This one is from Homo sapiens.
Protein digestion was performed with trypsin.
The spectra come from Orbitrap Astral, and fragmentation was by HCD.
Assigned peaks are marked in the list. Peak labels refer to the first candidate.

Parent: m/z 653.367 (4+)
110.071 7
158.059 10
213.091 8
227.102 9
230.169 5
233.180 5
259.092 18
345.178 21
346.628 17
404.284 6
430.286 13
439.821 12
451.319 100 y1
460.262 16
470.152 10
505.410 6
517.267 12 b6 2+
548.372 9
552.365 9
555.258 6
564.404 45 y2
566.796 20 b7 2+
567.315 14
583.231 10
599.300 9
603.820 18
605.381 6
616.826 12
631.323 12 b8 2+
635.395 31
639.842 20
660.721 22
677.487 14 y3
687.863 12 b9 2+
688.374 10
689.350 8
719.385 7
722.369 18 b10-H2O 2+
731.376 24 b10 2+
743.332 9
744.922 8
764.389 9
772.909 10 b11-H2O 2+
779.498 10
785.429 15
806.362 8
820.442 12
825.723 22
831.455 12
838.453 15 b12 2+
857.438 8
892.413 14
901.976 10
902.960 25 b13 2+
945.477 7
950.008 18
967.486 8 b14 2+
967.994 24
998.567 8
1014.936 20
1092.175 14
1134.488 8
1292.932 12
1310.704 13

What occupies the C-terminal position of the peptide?
That is lysine (K).

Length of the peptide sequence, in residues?
17 residues in total.

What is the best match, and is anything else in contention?
(tmtpro)-ERGEEQVELSTIEELIK(tmtpro) (confidence 99%)